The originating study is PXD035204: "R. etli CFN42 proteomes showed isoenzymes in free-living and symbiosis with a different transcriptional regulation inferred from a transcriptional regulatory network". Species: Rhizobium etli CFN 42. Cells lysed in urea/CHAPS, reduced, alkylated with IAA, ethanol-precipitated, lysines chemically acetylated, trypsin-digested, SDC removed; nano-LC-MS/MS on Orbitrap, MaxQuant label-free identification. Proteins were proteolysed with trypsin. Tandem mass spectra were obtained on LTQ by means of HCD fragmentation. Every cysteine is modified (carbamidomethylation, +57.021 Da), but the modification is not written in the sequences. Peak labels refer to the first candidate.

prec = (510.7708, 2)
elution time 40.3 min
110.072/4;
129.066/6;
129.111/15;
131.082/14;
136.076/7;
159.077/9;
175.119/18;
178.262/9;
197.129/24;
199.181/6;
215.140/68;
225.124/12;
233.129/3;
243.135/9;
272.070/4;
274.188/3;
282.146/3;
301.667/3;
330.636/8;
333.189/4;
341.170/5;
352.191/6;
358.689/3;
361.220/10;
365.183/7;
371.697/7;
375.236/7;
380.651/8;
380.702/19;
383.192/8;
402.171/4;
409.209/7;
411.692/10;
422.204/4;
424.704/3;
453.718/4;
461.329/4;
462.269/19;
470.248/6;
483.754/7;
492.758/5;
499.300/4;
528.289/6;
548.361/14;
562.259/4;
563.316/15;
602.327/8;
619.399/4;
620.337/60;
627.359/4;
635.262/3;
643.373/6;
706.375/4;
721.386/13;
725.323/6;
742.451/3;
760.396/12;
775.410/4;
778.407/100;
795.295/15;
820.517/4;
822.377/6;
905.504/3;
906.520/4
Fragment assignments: 131.082 = internal GT-28, 159.077 = internal GT, 175.119 = y1, 215.140 = a2, 225.124 = b2-18, 243.135 = b2, 274.188 = y2, 282.146 = b3-18, 301.667 = y6-18^2, 352.191 = y7-18^2, 361.220 = y3, 380.702 = y8-18^2, 383.192 = b4-18, 462.269 = y4, 563.316 = y5, 602.327 = y6-18, 620.337 = y6, 721.386 = y7, 760.396 = y8-18, 778.407 = y8
Candidate: EIGTGTTSVR
Conf.: 99%
Mods: none | Precursor error: +2.3 ppm | Intensity explained: 60% | Source protein: Probable transcriptional regulator protein (RHE_CH00496, Q2KCW9) | Position in protein: 113-122 | Protein's organism: Rhizobium etli | Neutral mass: 1019.527 Da | Residues whose order the peaks leave open: E1-I2